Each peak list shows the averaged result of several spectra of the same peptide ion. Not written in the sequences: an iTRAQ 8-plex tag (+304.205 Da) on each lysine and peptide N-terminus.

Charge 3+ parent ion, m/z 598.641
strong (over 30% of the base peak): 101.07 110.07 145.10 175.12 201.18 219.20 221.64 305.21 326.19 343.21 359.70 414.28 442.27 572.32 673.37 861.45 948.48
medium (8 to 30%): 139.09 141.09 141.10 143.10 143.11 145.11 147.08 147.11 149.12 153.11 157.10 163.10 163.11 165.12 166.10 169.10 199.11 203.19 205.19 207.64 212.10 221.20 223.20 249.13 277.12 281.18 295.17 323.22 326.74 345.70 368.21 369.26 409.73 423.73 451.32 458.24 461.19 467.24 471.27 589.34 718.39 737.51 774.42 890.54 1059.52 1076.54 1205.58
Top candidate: HFEQSSTTTQPAR [0.99]
Calculated monoisotopic mass: 1792.9011 Da
Backbone bonds with an ion: 11 of 12
Protein match: Cytochrome bd-I ubiquinol oxidase subunit 1 (cydA, P0ABJ9)
Position in protein: 510-522
Order taken from the database: P11-A12
Fragment matches: y(1) 175.12 | y(3) 343.21 | y(4) 471.27 | y(5) 572.32 | y(6) 673.37 | y(7) 774.42 | y(8) 861.45 | y(9) 948.48 | y(10) 1076.54 | y(11) 1205.58 | b(1) 442.27 | b(1)^2 221.64 | b(2) 589.34 | b(2)^2 295.17 | b(3) 718.39 | b(3)^2 359.70 | b(4)^2 423.73 | b(5)^2 467.24 | y(3)-NH3 326.19 | y(10)-NH3 1059.52 | b(5)-H2O^2 458.24 | a(1) 414.28 | int PA-CO 141.10 | int PA 169.10 | int FE-CO 249.13 | int FE 277.12 | imm(Q) 101.07 | imm(H) 110.07 | intact tag 305.21

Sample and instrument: The sample is from Escherichia coli. How were the ions fragmented? By HCD.